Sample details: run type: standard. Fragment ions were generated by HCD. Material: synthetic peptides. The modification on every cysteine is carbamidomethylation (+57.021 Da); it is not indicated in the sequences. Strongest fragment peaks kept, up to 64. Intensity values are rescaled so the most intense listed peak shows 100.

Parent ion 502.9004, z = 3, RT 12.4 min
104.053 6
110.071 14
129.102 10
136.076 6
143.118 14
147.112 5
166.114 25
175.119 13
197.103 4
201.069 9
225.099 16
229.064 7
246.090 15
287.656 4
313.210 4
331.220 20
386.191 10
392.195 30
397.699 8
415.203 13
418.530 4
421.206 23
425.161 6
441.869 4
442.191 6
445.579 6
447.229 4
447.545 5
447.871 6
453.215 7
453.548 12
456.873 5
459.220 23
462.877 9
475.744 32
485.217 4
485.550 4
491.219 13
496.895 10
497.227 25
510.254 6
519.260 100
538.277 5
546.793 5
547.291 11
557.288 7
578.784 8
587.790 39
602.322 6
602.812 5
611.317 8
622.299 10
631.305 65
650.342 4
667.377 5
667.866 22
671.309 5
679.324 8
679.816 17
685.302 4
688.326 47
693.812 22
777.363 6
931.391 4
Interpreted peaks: 175.119 [y1]; 331.220 [y2]; 166.114 [y2²⁺]; 287.656 [y5²⁺]; 397.699 [y7²⁺]; 447.229 [y8²⁺]; 475.744 [y9²⁺]; 519.260 [y10²⁺]; 587.790 [y11²⁺]; 392.195 [y11³⁺]; 631.305 [y12²⁺]; 421.206 [y12³⁺]; 688.326 [y13²⁺]; 459.220 [y13³⁺]; 246.090 [b2]; 313.210 [y2-H2O]; 777.363 [y7-NH3]; 510.254 [y10-H2O²⁺]; 578.784 [y11-H2O²⁺]; 622.299 [y12-H2O²⁺]; 679.324 [y13-H2O²⁺]; 679.816 [y13-NH3²⁺]; 229.064 [b2-NH3]; 496.895 [parent-H2O³⁺]; 497.227 [parent-NH3³⁺]; 197.103 [internal-SH-CO]; 225.099 [internal-SH]; 104.053 [M immonium]; 110.071 [H immonium]; 136.076 [Y immonium]
Top candidate: MNSHSGVGYGADRR
Posterior probability: 0.99
Other candidates: none found
Mods: none
Calculated mass: 1505.6794 Da
Mass error: +0.0 ppm
Matched intensity: 69%
Backbone bonds with an ion: 10 of 13
Measured neutral mass: 1505.679 Da
Order taken from the database: G8-Y9, G10-D12